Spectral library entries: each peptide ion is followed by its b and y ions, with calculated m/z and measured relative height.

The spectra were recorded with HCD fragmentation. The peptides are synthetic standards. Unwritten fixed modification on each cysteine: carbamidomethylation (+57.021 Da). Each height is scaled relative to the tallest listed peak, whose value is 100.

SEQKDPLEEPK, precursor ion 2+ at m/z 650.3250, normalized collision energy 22
147.113 (5%) [y(1)] / 217.082 (19%) [b(2)] / 244.166 (86%) [y(2)] / 345.140 (23%) [b(3)] / 373.208 (18%) [y(3)]
473.235 (11%) [b(4)] / 478.258 (2%) [y(8)^2+] / 502.251 (6%) [y(4)] / 528.746 (3%) [b(9)^2+] / 542.288 (99%) [y(9)^2+]
588.262 (86%) [b(5)] / 606.809 (4%) [y(10)^2+] / 712.388 (100%) [y(6)] / 827.415 (62%) [y(7)] / 927.442 (21%) [b(8)]
955.509 (33%) [y(8)] / 1056.484 (65%) [b(9)] / 1083.568 (9%) [y(9)]

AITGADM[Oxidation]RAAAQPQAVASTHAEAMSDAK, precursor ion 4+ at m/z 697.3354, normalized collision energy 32
147.113 (44%) [y(1)] / 185.128 (100%) [b(2)] / 218.150 (88%) [y(2)] / 286.176 (14%) [b(3)] / 333.177 (8%) [y(3)]
414.235 (7%) [b(5)] / 420.209 (16%) [y(4)] / 480.216 (11%) [y(9)^2+] / 487.740 (9%) [b(10)^2+] / 523.258 (9%) [b(11)^2+]
530.740 (9%) [y(10)^2+] / 538.591 (33%) [y(16)^3+] / 551.249 (17%) [y(5)] / 574.256 (16%) [y(11)^2+] / 587.288 (8%) [b(12)^2+]
609.775 (31%) [y(12)^2+] / 622.286 (19%) [y(6)] / 659.309 (26%) [y(13)^2+] / 694.827 (42%) [y(14)^2+] / 751.329 (36%) [y(7)]
753.360 (12%) [y(22)^3+] / 807.383 (100%) [y(16)^2+] / 815.381 (10%) [y(24)^3+] / 834.388 (32%) [y(25)^3+] / 857.064 (12%) [b(26)^3+]
868.071 (50%) [y(26)^3+] / 959.425 (34%) [y(9)] / 974.472 (11%) [b(10)] / 1045.510 (13%) [b(11)] / 1060.473 (20%) [y(10)]
1147.505 (25%) [y(11)] / 1173.568 (19%) [b(12)] / 1218.542 (41%) [y(12)] / 1317.610 (16%) [y(13)] / 1388.647 (10%) [y(14)]

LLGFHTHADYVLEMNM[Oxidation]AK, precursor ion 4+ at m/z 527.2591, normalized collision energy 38
147.113 (26%) [y(1)] / 218.150 (18%) [y(2)] / 227.175 (27%) [b(2)] / 284.197 (9%) [b(3)] / 365.185 (15%) [y(3)]
403.719 (8%) [b(7)^2+] / 439.238 (10%) [b(8)^2+] / 479.228 (32%) [y(4)] / 496.751 (100%) [b(9)^2+] / 568.324 (4%) [b(5)]
578.283 (28%) [b(10)^2+] / 610.269 (34%) [y(5)] / 627.817 (4%) [b(11)^2+] / 669.372 (4%) [b(6)] / 739.311 (25%) [y(6)]
806.431 (4%) [b(7)] / 852.395 (10%) [y(7)] / 877.468 (4%) [b(8)] / 992.495 (33%) [b(9)] / 1155.558 (13%) [b(10)]

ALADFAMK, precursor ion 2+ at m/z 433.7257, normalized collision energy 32
147.113 (49%) [y(1)] / 185.128 (100%) [b(2)] / 256.166 (4%) [b(3)] / 278.153 (68%) [y(2)] / 306.147 (3%) [y(5)^2+]
349.190 (38%) [y(3)] / 371.193 (2%) [b(4)] / 496.259 (38%) [y(4)] / 518.261 (2%) [b(5)] / 611.286 (19%) [y(5)]
682.323 (59%) [y(6)]